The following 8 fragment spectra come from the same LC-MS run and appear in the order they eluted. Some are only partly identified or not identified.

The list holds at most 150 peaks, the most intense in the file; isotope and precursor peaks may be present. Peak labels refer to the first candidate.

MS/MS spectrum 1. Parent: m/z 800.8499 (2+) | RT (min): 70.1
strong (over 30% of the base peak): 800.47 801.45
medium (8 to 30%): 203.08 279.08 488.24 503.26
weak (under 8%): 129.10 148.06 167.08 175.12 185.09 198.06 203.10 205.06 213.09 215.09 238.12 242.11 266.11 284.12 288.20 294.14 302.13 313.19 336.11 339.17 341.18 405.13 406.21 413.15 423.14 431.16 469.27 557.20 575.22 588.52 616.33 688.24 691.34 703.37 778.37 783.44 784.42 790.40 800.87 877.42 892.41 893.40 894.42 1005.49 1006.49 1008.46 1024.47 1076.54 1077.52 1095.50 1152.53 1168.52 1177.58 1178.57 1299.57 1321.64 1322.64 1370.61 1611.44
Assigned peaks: y1 +R at 175.12, y4 +SGS at 406.21, y5 +P at 503.26, y7 +ST at 691.34, y8 +S at 778.37, y9 +N[Deamidated] at 893.40, y11 +AL at 1077.52, y12 +T at 1178.57, y14 +GS at 1322.64, b2 +MM[Oxidation] at 279.08, b3 +G at 336.11, b4 +S at 423.14, b2-CH4SO at 215.09, b4-H2O at 405.13, int(PSG) at 242.11
Peptide call: MM[Oxidation]GSTALN[Deamidated]SSTPSGSR
Chance of being right: 40%
Alternative assignments: M[Oxidation]MGSTALN[Deamidated]SSTPSGSR, 30%; M[Oxidation]MGSTALNSSTPSGSR via the M+1 peak, 10%

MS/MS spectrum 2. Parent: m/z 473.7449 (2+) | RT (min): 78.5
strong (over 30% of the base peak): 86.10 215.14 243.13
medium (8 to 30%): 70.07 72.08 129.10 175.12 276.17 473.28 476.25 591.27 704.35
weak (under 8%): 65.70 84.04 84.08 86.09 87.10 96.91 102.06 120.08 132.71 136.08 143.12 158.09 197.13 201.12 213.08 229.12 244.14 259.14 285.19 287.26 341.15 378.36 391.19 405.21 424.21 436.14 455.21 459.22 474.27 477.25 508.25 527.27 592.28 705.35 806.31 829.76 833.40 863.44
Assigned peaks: y1 +R at 175.12, y2 +T at 276.17, y3 +E at 405.21, y4 +A at 476.25, y5 +D at 591.27, y6 +L at 704.35, y7 +E at 833.40, b2 +LE at 243.13, y1-NH3 at 158.09, y2-NH3 at 259.14, y4-NH3 at 459.22, a2 at 215.14, int(LD-CO) at 201.12, int(LD) at 229.12, Imm-E-H2O at 84.04, Imm-L/I at 86.10, Imm-E at 102.06, Imm-L/I iso1 at 87.10, b2 iso1 at 244.14, y4 iso1 at 477.25, y6 iso1 at 705.35
Peptide call: LELDAETR
Chance of being right: 99%
Chemical formula: C39H67N11O16 | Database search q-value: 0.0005

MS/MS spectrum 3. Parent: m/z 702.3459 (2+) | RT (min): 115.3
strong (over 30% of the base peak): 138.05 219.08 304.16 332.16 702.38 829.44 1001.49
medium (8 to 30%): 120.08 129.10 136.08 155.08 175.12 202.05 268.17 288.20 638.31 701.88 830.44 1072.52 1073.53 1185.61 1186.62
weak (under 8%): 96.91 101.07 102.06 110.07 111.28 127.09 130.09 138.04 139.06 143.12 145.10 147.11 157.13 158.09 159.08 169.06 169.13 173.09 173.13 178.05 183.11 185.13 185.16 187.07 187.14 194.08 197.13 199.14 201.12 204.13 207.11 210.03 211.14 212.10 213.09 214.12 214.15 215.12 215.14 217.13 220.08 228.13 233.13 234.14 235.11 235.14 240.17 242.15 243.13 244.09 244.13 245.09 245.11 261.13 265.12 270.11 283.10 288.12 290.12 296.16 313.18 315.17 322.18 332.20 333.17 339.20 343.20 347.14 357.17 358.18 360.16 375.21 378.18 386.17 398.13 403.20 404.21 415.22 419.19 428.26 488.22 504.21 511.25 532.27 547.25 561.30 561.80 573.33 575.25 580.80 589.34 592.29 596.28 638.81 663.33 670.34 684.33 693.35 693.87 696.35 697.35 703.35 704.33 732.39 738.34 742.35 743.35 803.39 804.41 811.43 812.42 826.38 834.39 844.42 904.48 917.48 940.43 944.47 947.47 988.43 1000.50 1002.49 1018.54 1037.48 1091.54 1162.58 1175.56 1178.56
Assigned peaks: y1 +R at 175.12, y2 +E at 304.16, y3 +D at 419.19, y4 +L at 532.27, y6 +SI at 732.39, y7 +P at 829.44, y7²⁺ at 415.22, y8 +D at 944.47, y9 +G at 1001.49, y10 +A at 1072.52, y11 +L at 1185.61, b2 +AM[Oxidation] at 219.08, b3 +L at 332.16, b4 +A at 403.20, b6 +GD at 575.25, y1-NH3 at 158.09, y7-H2O at 811.43, y7-NH3 at 812.42, b2-CH4SO at 155.08, b3-CH4SO at 268.17, b4-CH4SO at 339.20, b6-CH4SO at 511.25, a4 at 375.21, int(LA-CO) at 157.13, int(SI-CO) at 173.13, int(SI-H2O) at 183.11, int(LA) at 185.13, int(SI) at 201.12, int(DP) at 213.09, int(LAG) at 242.15, int(AGD) at 244.09, int(M[Oxidation]L) at 261.13, int(GDP) at 270.11, int(LAGD) at 357.17, Imm-E at 102.06, b2 iso1 at 220.08, b3 iso1 at 333.17, int(LAGD) iso1 at 358.18, y7 iso1 at 830.44, y9 iso1 at 1002.49, y10 iso1 at 1073.53, y11 iso1 at 1186.62
Peptide call: AM[Oxidation]LAGDPSILDER
Chance of being right: 99%
Chemical formula: C58H98N16O22S | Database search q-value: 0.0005

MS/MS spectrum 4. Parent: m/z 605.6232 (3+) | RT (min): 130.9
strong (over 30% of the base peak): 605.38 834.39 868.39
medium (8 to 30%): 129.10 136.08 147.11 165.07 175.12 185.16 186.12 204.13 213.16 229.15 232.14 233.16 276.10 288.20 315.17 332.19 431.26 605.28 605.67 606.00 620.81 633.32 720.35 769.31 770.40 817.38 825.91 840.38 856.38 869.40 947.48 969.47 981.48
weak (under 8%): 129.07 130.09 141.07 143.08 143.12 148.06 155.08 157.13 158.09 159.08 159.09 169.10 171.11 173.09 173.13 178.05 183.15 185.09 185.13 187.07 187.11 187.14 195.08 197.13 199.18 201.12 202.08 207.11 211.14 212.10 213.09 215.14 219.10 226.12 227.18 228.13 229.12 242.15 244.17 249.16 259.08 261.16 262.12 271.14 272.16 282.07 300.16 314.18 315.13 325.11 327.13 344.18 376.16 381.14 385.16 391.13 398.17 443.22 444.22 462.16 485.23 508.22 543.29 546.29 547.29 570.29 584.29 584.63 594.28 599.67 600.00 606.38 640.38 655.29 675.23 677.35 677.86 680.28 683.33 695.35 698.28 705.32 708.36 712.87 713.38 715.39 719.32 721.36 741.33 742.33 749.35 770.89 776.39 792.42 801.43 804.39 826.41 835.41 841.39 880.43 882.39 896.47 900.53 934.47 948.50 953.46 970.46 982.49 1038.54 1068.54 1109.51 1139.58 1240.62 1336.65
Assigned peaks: no assignments
Peptide call: no peptide assigned

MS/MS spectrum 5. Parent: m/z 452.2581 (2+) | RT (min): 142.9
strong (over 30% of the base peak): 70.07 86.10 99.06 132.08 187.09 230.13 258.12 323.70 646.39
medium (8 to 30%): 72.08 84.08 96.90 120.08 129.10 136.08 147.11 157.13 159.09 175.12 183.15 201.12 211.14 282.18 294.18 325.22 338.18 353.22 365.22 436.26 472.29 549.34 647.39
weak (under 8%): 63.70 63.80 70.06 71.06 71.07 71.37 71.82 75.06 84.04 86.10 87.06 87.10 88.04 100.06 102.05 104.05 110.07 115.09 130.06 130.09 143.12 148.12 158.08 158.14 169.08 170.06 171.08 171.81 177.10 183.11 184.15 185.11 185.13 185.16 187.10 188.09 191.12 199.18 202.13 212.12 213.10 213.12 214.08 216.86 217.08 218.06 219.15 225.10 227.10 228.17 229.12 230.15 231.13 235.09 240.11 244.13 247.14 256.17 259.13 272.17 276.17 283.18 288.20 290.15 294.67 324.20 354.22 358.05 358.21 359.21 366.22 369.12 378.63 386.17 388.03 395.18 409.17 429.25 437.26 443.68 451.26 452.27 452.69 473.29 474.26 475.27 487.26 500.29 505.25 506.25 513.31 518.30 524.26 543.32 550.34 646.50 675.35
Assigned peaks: y1 +K at 147.11, y2 +F at 294.18, y3 +A at 365.22, y4 +A at 436.26, y5 +L at 549.34, y6 +P at 646.39, y6²⁺ at 323.70, b2 +AW at 258.12, y1-H2O at 129.10, y1-NH3 at 130.09, y2-H2O at 276.17, b2-H2O at 240.11, a2 at 230.13, int(LA-CO) at 157.13, int(PL-CO) at 183.15, int(LA) at 185.13, int(PL) at 211.14, int(LAA) at 256.17, int(PLA) at 282.18, int(AAF) at 290.15, int(PLAA) at 353.22, int(PLAAF) at 500.29, Imm-P at 70.07, Imm-K-NH3 at 84.08, Imm-L/I at 86.10, Imm-F at 120.08, Imm-W at 159.09, Imm-P iso1 at 71.07, Imm-L/I iso1 at 87.10, y1 iso1 at 148.12, int(LA-CO) iso1 at 158.14, int(PL-CO) iso1 at 184.15, a2 iso1 at 231.13, b2 iso1 at 259.13, int(PLA) iso1 at 283.18, y6²⁺ iso1 at 324.20, int(PLAA) iso1 at 354.22, y3 iso1 at 366.22, y4 iso1 at 437.26, y5 iso1 at 550.34, y6 iso1 at 647.39
Peptide call: AWPLAAFK
Chance of being right: 99%
Chemical formula: C46H66N10O9 | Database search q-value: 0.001

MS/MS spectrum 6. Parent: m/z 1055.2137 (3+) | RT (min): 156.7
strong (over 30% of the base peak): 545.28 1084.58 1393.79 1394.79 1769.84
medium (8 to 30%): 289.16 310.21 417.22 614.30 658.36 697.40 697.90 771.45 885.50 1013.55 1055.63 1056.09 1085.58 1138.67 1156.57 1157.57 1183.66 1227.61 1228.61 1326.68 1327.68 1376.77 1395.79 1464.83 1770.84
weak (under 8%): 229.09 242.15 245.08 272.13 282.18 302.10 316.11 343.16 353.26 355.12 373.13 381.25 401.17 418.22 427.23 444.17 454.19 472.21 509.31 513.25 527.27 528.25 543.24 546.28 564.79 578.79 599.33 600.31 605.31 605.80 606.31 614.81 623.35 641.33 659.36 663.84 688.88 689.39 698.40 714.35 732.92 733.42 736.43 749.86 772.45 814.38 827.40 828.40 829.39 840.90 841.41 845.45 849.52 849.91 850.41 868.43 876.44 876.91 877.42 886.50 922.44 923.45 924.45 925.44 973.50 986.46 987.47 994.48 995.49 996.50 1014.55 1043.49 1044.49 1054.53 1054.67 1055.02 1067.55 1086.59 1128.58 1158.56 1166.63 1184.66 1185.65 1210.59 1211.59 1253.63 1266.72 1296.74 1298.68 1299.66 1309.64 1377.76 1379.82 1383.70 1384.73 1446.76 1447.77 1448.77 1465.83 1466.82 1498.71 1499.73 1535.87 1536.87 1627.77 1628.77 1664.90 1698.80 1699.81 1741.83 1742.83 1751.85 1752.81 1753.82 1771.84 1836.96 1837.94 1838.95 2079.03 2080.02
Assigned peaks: y2 +NR at 289.16, y3 +Q at 417.22, y4 +Q at 545.28, y5 +I at 658.36, y6 +L at 771.45, y7 +N at 885.50, y10 +IAN at 1183.66, y11 +L at 1296.74, y12 +P at 1393.79, y12²⁺ at 697.40, y13 +A at 1464.83, y13²⁺ at 732.92, y14 +A at 1535.87, y15 +E at 1664.90, y17 +GD at 1836.96, b2 +NN at 229.09, b5 +TIR at 599.33, b7 +NN[Deamidated] at 828.40, b9 +GT at 986.46, b10 +G at 1043.49, b11 +I at 1156.57, b11²⁺ at 578.79, b12 +A at 1227.61, b12²⁺ at 614.30, b13 +V at 1326.68, b13²⁺ at 663.84, b14 +G at 1383.70, b15 +D at 1498.71, b15²⁺ at 749.86, b16 +E at 1627.77, b16²⁺ at 814.38, b17 +A at 1698.80, b17²⁺ at 849.91, b18 +A at 1769.84, y4-NH3 at 528.25, y5-NH3 at 641.33, y9-NH3²⁺ at 527.27, y10-NH3 at 1166.63, y12-NH3 at 1376.77, y12-NH3²⁺ at 688.88, b12-NH3 at 1210.59, b12-H2O²⁺ at 605.31, b12-NH3²⁺ at 605.80, b13-NH3 at 1309.64, b17-H2O²⁺ at 840.90, b18-H2O at 1751.85, b18-NH3 at 1752.81, b18-NH3²⁺ at 876.91, b19-NH3²⁺ at 925.44, a11 at 1128.58, a13 at 1298.68, int(IQ) at 242.15, int(DE) at 245.08, int(VGD) at 272.13, int(APL) at 282.18, int(GDE) at 302.10, int(DEA) at 316.11, int(AVGD) at 343.16, int(GDEA) at 373.13, int(VGDE) at 401.17, int(PLIAN) at 509.31, int(PLIANN) at 623.35, y3 iso1 at 418.22, y4 iso1 at 546.28, y5 iso1 at 659.36, y12-NH3²⁺ iso1 at 689.39, y12²⁺ iso1 at 697.90, y12²⁺ iso2 at 698.40, y13²⁺ iso1 at 733.42, y6 iso1 at 772.45, b7 iso1 at 829.39, b17-H2O²⁺ iso1 at 841.41, b17²⁺ iso1 at 850.41, b18-NH3²⁺ iso1 at 877.42, y7 iso1 at 886.50, b9 iso1 at 987.47, b10 iso1 at 1044.49, b11 iso1 at 1157.57, b11 iso2 at 1158.56, y10 iso1 at 1184.66, b12-NH3 iso1 at 1211.59, b12 iso1 at 1228.61, b13 iso1 at 1327.68, y12-NH3 iso1 at 1377.76, y12 iso1 at 1394.79, y12 iso2 at 1395.79, y13 iso1 at 1465.83, y13 iso2 at 1466.82, y14 iso1 at 1536.87, b16 iso1 at 1628.77, b17 iso1 at 1699.81, b18-NH3 iso1 at 1753.82, b18 iso1 at 1770.84, b18 iso2 at 1771.84
Peptide call: NNTIRNN[Deamidated]GTGIAVGDEAAPLIANNLIQQNR via the M+1 peak
Chance of being right: 45%
Alternative assignments: NNTIRN[Deamidated]NGTGIAVGDEAAPLIANNLIQQNR via the M+1 peak, 45%

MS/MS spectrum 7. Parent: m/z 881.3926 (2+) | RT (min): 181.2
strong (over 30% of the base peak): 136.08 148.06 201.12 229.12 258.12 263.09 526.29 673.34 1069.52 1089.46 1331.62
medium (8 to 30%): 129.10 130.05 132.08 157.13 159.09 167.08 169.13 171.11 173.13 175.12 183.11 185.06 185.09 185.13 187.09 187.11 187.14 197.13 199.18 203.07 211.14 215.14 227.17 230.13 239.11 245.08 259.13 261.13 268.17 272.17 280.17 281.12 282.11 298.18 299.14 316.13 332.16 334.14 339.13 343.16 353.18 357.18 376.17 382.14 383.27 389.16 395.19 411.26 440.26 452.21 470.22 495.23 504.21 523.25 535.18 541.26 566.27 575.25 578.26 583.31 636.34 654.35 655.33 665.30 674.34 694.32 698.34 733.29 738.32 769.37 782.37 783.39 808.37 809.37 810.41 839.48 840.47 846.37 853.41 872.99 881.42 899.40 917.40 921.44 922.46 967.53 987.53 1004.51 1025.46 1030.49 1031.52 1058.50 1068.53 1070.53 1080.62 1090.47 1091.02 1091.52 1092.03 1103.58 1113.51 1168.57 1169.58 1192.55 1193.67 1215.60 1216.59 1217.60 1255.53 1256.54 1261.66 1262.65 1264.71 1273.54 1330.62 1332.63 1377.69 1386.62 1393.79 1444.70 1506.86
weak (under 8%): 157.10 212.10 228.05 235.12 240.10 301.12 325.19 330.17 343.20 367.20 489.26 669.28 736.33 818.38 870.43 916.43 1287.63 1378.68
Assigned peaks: y1 +E at 148.06, y2 +D at 263.09, y3 +L at 376.17, y4 +I at 489.26, y6 +PS at 673.34, y9 +AGD at 916.43, b6 at 733.29, b7 +L at 846.37, b8 +A at 917.40, b10 +GD at 1089.46, b12 +PS at 1273.54, b13 +I at 1386.62, y1-H2O at 130.05, y2-H2O at 245.08, y6-H2O at 655.33, b3-H2O at 334.14, b7-CH4SO at 782.37, b8-CH4SO at 853.41, b8-H2O at 899.40, b10-CH4SO at 1025.46, b12-H2O at 1255.53, a7 at 818.38, int(PSI-H2O) at 280.17, int(PSI) at 298.18, int(AM[Oxidation]L) at 332.16, int(LAGD) at 357.18, int(YAM[Oxidation]) at 382.14, int(PSIL) at 411.26, int(YAM[Oxidation]L) at 495.23, int(PSILD) at 526.29, Imm-Y at 136.08, y6 iso1 at 674.34, b12-H2O iso1 at 1256.54
Peptide call: YSTYAM[Oxidation]LAGDPSILDE
Chance of being right: 90%
Chemical formula: C77H116N16O29S | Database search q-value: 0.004

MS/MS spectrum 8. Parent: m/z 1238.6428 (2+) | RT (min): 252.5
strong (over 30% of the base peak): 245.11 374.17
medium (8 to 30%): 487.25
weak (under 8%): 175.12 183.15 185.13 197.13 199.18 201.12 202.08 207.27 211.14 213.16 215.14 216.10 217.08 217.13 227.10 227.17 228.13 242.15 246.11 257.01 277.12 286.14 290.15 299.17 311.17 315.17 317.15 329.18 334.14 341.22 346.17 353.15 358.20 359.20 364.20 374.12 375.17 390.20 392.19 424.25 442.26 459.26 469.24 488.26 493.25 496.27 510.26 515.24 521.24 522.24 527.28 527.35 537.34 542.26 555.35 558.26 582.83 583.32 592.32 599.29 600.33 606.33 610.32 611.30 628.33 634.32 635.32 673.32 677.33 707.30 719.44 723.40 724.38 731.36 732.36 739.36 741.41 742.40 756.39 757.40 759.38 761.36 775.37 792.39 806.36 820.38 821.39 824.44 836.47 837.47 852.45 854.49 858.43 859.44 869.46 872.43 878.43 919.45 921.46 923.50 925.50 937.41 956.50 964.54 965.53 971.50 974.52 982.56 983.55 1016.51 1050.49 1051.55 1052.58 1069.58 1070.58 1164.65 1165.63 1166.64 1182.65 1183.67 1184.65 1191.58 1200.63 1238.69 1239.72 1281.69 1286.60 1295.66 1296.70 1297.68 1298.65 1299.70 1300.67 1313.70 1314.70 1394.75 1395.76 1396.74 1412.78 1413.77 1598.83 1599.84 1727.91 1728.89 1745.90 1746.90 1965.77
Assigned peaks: y2 +PE at 245.11, y3 +I at 358.20, y6 +PFE at 731.36, y7 +F at 878.43, b2 +IL at 227.17, b3 +N at 341.22, b4 +T at 442.26, b5 +L at 555.35, b7 +GE at 741.41, b8 +L at 854.49, b9 +Q at 982.56, b10 +S at 1069.58, b11 +L at 1182.65, b12 +M at 1313.70, b13 +V at 1412.78, b15 +GE at 1598.83, b16 +F at 1745.90, y2-H2O at 227.10, b4-H2O at 424.25, b5-H2O at 537.34, b7-H2O at 723.40, b7-NH3 at 724.38, b8-H2O at 836.47, b8-NH3 at 837.47, b9-H2O at 964.54, b9-NH3 at 965.53, b10-H2O at 1051.55, b11-H2O at 1164.65, b11-NH3 at 1165.63, b12-NH3 at 1296.70, b13-H2O at 1394.75, b16-H2O at 1727.91, b16-NH3 at 1728.89, a2 at 199.18, a5 at 527.35, int(IP-CO) at 183.15, int(TL-H2O) at 197.13, int(SL) at 201.12, int(IP) at 211.14, int(TL) at 215.14, int(NT) at 216.10, int(LN) at 228.13, int(LQ) at 242.15, int(EF) at 277.12, int(VGE) at 286.14, int(LNT-H2O) at 311.17, int(LNT) at 329.18, int(GEF) at 334.14, int(EFP) at 374.17, int(FEI) at 390.20, int(FPF) at 392.19, int(PFEI) at 487.25, int(EFPF) at 521.24, y2 iso1 at 246.11, y3 iso1 at 359.20, int(EFP) iso1 at 375.17, int(PFEI) iso1 at 488.26, int(EFPF) iso1 at 522.24, y6 iso1 at 732.36, b9 iso1 at 983.55, b10 iso1 at 1070.58, b11-NH3 iso1 at 1166.64, b11 iso1 at 1183.67, b12 iso1 at 1314.70, b13-H2O iso1 at 1395.76, b15 iso1 at 1599.84
Peptide call: ILNTLGELQSLMVGEFPFEIPE
Chance of being right: 99%
Chemical formula: C114H178N24O35S | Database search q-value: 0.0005

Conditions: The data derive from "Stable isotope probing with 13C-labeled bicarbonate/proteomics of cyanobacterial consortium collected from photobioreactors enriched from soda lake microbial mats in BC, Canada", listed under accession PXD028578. Species of origin: Phormidium sp. OSCR. Stable isotope probing with 13C-bicarbonate combined with metaproteomics was used to follow carbon transfer from the cyanobacterium Candidatus Phormidium alkaliphilum to heterotrophic members of an alkaliphilic soda-lake consortium. Cultures from a stirred photobioreactor received 2% 13C bicarbonate under a 16:8 h light:dark cycle. Samples were taken initially and at the end of each day and night over two days. Cell pellets lysed in SDT buffer with bead beating and heating; FASP tryptic digestion; nanoLC on 50 cm PepMap C18 column, 260 min gradient, Q Exactive Plus Orbitrap; 13C/12C of peptides by Calis-p. Cleaved with trypsin. Acquired with HCD fragmentation.